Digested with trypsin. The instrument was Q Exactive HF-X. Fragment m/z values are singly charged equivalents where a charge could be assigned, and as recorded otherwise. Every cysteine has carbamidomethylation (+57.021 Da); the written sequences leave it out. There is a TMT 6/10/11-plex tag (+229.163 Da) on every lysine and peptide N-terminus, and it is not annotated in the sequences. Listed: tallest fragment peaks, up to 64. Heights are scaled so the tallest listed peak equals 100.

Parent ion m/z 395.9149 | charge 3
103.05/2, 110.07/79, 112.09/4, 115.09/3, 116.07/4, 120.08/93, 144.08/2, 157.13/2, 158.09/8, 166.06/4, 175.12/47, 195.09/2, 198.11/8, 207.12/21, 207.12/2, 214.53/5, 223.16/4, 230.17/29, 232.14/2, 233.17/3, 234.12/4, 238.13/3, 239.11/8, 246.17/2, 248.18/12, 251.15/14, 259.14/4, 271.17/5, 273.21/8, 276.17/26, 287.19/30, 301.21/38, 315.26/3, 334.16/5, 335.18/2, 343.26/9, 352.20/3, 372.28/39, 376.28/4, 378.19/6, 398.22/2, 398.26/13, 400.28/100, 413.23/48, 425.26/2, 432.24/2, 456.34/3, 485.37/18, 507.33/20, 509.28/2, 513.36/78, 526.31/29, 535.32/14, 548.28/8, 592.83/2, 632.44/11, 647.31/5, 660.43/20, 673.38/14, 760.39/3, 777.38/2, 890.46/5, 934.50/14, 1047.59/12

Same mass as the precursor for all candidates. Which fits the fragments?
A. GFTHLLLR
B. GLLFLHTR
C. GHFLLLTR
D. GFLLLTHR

B, which is GLLFLHTR.

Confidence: secure, 99%
Peaks accounted for:
110.07,H immonium
112.09,R-NH3 immonium
120.08,F immonium
158.09,y1-NH3
175.12,y1
198.11,y3-H2O(2+)
207.12,y3(2+)
223.16,internal LH-CO
230.17,whole tag
239.11,internal HT
251.15,internal LH
259.14,y2-NH3
276.17,y2
287.19,b1
372.28,a2
398.22,internal FLH
400.28,b2
413.23,y3
485.37,a3
509.28,y4-NH3
513.36,b3
526.31,y4
632.44,a4
660.43,b4
673.38,y5